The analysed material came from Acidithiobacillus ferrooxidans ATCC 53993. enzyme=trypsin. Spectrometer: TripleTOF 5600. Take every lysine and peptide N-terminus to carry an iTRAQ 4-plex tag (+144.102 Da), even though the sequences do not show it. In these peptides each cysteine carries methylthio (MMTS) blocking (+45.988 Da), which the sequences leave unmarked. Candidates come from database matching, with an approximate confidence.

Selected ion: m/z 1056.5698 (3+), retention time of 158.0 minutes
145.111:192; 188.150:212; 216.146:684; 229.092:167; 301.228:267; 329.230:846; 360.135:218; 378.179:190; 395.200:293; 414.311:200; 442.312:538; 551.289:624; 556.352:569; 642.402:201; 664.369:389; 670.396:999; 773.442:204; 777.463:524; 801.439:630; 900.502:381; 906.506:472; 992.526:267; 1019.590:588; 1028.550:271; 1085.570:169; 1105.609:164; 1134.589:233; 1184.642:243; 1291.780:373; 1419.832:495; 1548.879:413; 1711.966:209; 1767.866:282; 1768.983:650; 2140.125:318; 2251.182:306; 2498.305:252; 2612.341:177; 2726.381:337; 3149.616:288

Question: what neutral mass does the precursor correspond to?
M = (m/z − 1.00728) × 3 = 3166.688 Da.

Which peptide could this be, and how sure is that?
AILNNMVQGVSQGYEQKLEIIGVGYR, firm

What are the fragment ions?
y3 at 395.200 | y5 at 551.289 | y6 at 664.369 | y7 at 777.463 | y8 at 906.506 | y9 at 1019.590 | y10 at 1291.780 | y11 at 1419.832 | y12 at 1548.879 | y13 at 1711.966 | y14 at 1768.983 | y16^2+ at 992.526 | y18 at 2140.125 | y19^2+ at 1134.589 | y21 at 2498.305 | y22 at 2612.341 | y23 at 2726.381 | b1 at 216.146 | b2 at 329.230 | b3 at 442.312 | b4 at 556.352 | b5 at 670.396 | b6 at 801.439 | b7 at 900.502 | b8 at 1028.550 | b9 at 1085.570 | b10 at 1184.642 | y3-NH3 at 378.179 | y19-NH3 at 2251.182 | a1 at 188.150 | a2 at 301.228 | a3 at 414.311 | a5 at 642.402 | a6 at 773.442 | internal-NN at 229.092

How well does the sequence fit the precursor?
The error is -5.6 ppm, given a calculated m/z of 1056.5757.